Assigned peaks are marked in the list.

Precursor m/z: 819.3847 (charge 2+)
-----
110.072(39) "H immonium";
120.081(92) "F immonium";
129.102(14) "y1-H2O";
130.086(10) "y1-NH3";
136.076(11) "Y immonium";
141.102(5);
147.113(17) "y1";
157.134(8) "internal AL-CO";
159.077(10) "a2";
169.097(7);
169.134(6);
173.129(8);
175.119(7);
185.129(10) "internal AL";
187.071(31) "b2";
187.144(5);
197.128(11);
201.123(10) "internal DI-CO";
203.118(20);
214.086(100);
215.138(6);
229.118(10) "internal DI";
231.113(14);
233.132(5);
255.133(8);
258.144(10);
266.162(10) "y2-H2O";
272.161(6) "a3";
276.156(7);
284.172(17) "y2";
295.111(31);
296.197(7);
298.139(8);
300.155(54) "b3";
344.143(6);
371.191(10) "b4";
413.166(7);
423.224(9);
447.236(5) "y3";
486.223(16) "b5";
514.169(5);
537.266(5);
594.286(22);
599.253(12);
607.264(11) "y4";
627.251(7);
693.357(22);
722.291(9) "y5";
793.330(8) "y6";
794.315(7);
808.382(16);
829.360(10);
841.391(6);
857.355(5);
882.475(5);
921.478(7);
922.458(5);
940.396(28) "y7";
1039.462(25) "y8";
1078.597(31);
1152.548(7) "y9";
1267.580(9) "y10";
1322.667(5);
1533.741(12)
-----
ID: DALADIVFADC[Carbamidomethyl]YHK
Assignment confidence: secure, 99%
Chemical formula: C73H108N18O23S | Theoretical neutral mass: 1636.7555 Da | Matched intensity: 50% | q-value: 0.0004

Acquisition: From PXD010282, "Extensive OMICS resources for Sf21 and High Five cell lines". Organisms in this study: Spodoptera frugiperda and Trichoplusia ni. Experimental condition: strain: Sf21; material: cells; extract: tryptic peptides, high pH reversed-phase prefractionated; method: MaxQuant Andromeda peak list, HCD FTMS. Proteins were cut into peptides with trypsin. Multiply charged fragments may be listed at their singly charged m/z, since the data were charge-deconvoluted.